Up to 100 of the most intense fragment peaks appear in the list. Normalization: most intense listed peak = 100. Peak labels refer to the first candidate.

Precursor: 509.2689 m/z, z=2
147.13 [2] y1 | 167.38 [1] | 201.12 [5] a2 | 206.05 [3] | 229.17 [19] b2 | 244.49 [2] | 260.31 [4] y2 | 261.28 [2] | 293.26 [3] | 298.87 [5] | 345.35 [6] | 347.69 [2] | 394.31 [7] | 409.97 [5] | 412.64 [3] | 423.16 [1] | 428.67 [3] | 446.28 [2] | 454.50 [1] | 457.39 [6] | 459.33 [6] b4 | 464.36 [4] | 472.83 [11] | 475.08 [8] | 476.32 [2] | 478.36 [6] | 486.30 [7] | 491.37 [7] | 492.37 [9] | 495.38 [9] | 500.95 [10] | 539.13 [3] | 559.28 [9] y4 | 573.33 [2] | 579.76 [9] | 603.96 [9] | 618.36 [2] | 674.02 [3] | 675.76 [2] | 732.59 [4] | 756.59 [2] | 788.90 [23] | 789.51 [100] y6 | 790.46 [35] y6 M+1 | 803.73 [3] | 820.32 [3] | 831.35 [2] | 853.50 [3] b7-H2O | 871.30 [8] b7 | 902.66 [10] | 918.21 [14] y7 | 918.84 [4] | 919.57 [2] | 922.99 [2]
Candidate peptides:
1. VEDDWLLK, 99%
Monoisotopic mass: 1016.5179 Da | Error: +5.3 ppm | Share of listed intensity explained: 50%

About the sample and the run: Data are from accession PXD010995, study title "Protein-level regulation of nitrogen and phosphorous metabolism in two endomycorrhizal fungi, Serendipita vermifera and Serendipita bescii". The sample originates from Serendipita vermifera MAFF 305830. Fungal material lysed in SDS buffer, proteins TCA-precipitated, denatured, reduced and trypsin-digested; peptides analysed by two-dimensional LC-MS/MS on an LTQ Orbitrap. Sample conditions: method: 2D LC-MS/MS, LTQ Orbitrap. Proteolysis: trypsin. Expect fragment mass errors of up to 0.5 m/z.